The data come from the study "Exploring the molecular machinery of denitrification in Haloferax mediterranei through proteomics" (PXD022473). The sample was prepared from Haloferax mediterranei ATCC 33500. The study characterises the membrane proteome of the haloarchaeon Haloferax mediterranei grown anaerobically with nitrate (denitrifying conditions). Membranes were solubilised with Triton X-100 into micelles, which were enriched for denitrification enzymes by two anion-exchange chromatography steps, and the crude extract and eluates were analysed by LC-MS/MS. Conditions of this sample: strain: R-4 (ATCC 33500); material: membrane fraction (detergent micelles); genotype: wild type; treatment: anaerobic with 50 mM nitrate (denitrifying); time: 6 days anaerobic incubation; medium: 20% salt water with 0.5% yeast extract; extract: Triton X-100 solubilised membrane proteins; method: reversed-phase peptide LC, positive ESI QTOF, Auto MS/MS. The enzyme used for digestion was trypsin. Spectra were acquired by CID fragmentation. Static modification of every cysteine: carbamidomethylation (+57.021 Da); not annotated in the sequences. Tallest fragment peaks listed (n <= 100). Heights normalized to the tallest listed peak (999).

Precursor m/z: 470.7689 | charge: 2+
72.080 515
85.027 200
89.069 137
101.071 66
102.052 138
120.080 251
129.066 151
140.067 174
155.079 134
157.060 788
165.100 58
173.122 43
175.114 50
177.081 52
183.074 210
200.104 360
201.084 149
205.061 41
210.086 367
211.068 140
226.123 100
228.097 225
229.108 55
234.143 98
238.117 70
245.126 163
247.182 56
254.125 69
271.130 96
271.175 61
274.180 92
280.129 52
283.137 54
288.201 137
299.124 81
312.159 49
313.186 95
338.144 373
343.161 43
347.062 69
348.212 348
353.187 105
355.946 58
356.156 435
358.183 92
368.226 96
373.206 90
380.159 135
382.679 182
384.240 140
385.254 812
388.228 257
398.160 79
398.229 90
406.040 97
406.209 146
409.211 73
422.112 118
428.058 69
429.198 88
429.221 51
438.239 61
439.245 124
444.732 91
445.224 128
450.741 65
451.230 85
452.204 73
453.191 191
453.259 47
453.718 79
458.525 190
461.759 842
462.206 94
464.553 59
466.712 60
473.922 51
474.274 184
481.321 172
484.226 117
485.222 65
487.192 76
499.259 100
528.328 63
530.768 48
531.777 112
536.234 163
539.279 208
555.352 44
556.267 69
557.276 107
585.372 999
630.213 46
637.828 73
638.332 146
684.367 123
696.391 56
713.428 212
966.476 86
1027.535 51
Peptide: [+27.9949]-QAQLSPLR
How sure: 80%
Lower-ranked matches: another sequence or form, 20%
Observed mass: 939.523 Da
Annotated peaks: 101.071 [imm(Q)] | 129.066 [a1] | 157.060 [b1] | 200.104 [a2] | 210.086 [b2-H2O] | 211.068 [b2-NH3] | 228.097 [b2] | 271.175 [y2-NH3] | 288.201 [y2] | 313.186 [int(AQL)] | 338.144 [b3-H2O] | 348.212 [y6-H2O²⁺] | 356.156 [b3] | 368.226 [y3-NH3] | 385.254 [y3] | 451.230 [b4-H2O] | 461.759 [p-H2O²⁺] | 556.267 [b5] | 585.372 [y5] | 696.391 [y6-NH3] | 713.428 [y6]